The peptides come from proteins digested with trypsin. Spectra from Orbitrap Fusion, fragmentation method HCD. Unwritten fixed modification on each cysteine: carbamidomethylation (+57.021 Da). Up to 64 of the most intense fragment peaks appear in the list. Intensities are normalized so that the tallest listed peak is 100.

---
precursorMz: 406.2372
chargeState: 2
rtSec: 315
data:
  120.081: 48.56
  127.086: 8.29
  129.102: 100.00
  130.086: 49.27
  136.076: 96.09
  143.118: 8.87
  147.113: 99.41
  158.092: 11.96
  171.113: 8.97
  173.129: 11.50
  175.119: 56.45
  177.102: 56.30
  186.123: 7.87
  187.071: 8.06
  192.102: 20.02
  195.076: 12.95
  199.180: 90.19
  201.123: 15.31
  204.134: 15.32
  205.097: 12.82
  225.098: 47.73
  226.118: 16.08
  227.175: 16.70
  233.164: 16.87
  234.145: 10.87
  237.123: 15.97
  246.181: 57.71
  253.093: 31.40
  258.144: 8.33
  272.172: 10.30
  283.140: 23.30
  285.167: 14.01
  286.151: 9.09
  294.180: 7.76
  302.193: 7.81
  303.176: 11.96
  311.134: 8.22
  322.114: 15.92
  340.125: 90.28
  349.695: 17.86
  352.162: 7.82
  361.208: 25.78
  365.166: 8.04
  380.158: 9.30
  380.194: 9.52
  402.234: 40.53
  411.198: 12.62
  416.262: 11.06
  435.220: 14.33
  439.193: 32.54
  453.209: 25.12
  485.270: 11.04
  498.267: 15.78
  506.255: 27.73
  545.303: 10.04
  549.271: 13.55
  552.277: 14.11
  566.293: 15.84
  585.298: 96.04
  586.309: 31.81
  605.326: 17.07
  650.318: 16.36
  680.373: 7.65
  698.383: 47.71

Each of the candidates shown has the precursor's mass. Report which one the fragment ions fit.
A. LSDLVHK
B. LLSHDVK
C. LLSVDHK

Answer: B

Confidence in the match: very high
Interpreted peaks: y1-H2O = 129.102; y1-NH3 = 130.086; y1 = 147.113; a2 = 199.180; b2 = 227.175; y2 = 246.181; int. SHD-H2O = 322.114; int. SHD = 340.125; y6²⁺ = 349.695; int. HDV = 352.162; y3 = 361.208; int. SHDV = 439.193; int. LSHD = 453.209; y4 = 498.267; b5 = 566.293; y5 = 585.298; y6-H2O = 680.373; y6 = 698.383